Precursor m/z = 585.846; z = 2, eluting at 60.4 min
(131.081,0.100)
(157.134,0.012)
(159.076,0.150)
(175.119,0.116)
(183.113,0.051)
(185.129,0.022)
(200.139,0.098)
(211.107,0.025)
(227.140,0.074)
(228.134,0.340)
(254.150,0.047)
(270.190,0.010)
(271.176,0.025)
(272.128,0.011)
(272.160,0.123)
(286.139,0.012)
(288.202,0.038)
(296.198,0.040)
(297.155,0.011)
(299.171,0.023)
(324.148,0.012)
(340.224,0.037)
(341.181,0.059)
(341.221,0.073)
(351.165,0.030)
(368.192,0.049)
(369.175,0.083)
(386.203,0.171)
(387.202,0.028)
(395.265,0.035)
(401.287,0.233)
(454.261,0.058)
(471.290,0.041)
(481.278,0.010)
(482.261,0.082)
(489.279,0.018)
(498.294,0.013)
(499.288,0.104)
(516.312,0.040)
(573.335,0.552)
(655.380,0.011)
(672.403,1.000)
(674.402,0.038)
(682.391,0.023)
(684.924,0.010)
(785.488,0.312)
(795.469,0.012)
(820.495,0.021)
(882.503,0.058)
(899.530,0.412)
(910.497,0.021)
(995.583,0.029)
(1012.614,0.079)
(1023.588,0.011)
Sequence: SALNIVGDLLR
Posterior probability: 0.99
Modifications: none | Molecular formula: C51H91N15O16 | Calculated mass: 1169.6768 Da | Share of listed intensity explained: 88% | Backbone bonds with an ion: 9 of 10
Interpreted peaks:
- y6, 672.403
- y5, 573.335
- y8, 899.530
- internal LN, 228.134
- y7, 785.488
- y3, 401.287
- b4, 386.203
- b2, 159.076
- b3, 272.160
- y1, 175.119
- b5, 499.288
- a2, 131.081
- internal LN-CO, 200.139
- b4-NH3, 369.175
- b5-NH3, 482.261
- y9, 1012.614
- internal LNI, 341.221
- y8-NH3, 882.503
- b4-H2O, 368.192
- b3-H2O, 254.150
- a5, 471.290
- y4, 516.312
- y2, 288.202
- y9-NH3, 995.583
- y2-NH3, 271.176
- internal ALN, 299.171
- internal AL, 185.129
- internal GDL, 286.139
- internal AL-CO, 157.134
- b7, 655.380
- b5-H2O, 481.278
- y2-H2O, 270.190

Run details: This sample is of Homo sapiens origin. Which fragmentation method? HCD.